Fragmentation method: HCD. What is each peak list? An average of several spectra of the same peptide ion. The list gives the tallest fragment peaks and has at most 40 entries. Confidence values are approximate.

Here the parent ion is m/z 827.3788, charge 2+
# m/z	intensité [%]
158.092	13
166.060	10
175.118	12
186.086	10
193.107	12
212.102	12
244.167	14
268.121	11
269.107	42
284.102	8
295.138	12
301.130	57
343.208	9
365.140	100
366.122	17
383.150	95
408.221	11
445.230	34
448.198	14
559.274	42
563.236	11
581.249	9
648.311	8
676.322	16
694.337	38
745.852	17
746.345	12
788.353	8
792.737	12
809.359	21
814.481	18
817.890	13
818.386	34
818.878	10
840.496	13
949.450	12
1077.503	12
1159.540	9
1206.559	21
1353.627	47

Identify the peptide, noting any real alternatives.
YHFEQSSTTTQ(deam)PAR 85% or YHFEQ(deam)SSTTTQPAR 10%

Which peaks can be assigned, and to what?
158.092,y1-NH3
175.118,y1
301.130,b2
343.208,y3
448.198,b3
745.852,y13++
746.345,y13++ isotope
949.450,y9
1077.503,y10
1206.559,y11
1353.627,y12

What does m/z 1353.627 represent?
The signal at m/z 1353.627 corresponds to y12, namely the last 12 residues (FEQSSTTTQPAR), charge 1+.

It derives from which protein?
Cytochrome bd-I ubiquinol oxidase subunit 1 (cydA, P0ABJ9), residues 509 to 522.

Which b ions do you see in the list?
b2 and b3.